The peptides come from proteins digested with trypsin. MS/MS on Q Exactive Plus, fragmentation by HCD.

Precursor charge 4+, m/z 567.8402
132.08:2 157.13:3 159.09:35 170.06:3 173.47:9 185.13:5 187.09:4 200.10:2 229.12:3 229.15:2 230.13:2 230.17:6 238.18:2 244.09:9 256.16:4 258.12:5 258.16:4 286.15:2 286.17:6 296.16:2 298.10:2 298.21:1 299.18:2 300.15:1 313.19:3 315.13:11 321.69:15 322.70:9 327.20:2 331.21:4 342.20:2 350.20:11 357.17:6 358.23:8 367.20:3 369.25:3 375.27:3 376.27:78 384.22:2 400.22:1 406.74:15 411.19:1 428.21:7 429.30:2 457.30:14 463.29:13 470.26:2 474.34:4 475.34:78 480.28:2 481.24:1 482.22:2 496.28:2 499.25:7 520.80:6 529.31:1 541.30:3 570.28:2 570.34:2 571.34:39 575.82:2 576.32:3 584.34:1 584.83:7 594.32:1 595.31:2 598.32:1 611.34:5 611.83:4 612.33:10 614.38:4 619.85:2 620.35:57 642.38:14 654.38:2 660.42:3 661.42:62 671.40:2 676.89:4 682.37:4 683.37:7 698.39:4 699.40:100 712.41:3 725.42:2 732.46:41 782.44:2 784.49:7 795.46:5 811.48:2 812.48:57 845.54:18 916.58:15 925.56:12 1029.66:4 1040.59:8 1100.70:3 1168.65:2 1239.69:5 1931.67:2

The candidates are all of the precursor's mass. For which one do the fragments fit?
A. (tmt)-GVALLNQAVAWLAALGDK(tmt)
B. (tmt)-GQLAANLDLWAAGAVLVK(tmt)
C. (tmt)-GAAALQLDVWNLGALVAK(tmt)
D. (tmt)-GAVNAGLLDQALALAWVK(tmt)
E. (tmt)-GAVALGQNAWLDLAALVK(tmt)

D fits best. Totals of matched b and y ions: 6 for A, 3 for B, 2 for C, 20 for D and 5 for E.

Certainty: 0.99
Peak assignments: 157.13 (AL-CO internal); 159.09 (immonium W); 185.13 (AL internal); 200.10 (QA internal); 229.12 (LD internal); 230.13 (AW-CO internal); 230.17 (cleaved tag); 238.18 (y_2(2+)); 244.09 (DQ internal); 256.16 (ALA internal); 258.12 (AW internal); 258.16 (WV-CO internal); 286.15 (WV internal); 298.21 (LAL internal); 313.19 (QAL internal); 315.13 (DQA internal); 322.70 (y_3-NH3(2+)); 331.21 (y_3(2+)); 342.20 (LLD internal); 357.17 (LDQ internal); 358.23 (b_2); 369.25 (ALAL internal); 376.27 (y_1); 384.22 (QALA internal); 428.21 (LDQA internal); 429.30 (a_3); 457.30 (b_3); 470.26 (LLDQ internal); 475.34 (y_2); 571.34 (b_4); 614.38 (a_5); 642.38 (b_5); 661.42 (y_3); 671.40 (a_6); 682.37 (b_6-NH3); 699.40 (b_6); 732.46 (y_4); 784.49 (a_7); 795.46 (b_7-NH3); 812.48 (b_7); 845.54 (y_5); 916.58 (y_6); 925.56 (b_8); 1029.66 (y_7); 1040.59 (b_9); 1100.70 (y_8); 1168.65 (b_10); 1239.69 (b_11)